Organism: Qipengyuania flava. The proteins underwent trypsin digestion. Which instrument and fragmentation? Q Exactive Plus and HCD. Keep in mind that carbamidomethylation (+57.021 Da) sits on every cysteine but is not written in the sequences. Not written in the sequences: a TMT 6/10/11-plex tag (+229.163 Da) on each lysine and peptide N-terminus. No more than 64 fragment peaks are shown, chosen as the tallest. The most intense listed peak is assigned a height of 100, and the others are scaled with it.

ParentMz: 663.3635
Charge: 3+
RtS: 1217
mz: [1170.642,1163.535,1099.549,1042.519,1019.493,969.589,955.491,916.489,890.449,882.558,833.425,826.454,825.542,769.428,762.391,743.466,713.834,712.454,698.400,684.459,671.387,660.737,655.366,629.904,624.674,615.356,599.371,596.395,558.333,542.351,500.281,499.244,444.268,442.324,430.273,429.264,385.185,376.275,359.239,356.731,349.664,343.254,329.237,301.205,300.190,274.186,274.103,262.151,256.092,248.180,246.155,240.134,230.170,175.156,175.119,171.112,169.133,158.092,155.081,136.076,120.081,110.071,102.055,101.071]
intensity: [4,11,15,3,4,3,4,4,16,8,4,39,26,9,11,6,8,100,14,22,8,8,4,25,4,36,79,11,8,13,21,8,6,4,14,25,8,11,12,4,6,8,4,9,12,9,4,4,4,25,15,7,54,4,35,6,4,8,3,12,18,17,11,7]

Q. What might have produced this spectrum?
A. AQIGIIGSEGAM(+15.99)GQALAR, probability 0.99

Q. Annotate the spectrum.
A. 712.45 -> b5; 599.37 -> b4; 230.17 -> intact tag; 826.45 -> y9-CH4SO; 615.36 -> y6; 175.12 -> y1; 825.54 -> b6; 429.26 -> b2; 684.46 -> a5; 890.45 -> y9; 1099.55 -> y12-CH4SO; 246.16 -> y2; 430.27 -> y4; 542.35 -> b3; 359.24 -> y3; 762.39 -> y7; 102.06 -> imm. E; 1163.54 -> y12; 301.21 -> b1; 769.43 -> y8-CH4SO; 558.33 -> y5; 158.09 -> y1-NH3; 882.56 -> b7; 101.07 -> imm. Q; 171.11 -> int. IG; 833.43 -> y8; 1019.49 -> y10; 256.09 -> int. GSE-H2O; 274.10 -> int. GSE; 955.49 -> y10-CH4SO; 1042.52 -> y11-CH4SO; 969.59 -> b8

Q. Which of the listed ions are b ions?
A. b1, b2, b3, b4, b5, b6, b7 and b8.

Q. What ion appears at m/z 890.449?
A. m/z 890.449, ion y9, the last 9 residues (GAMGQALAR), charge 1+.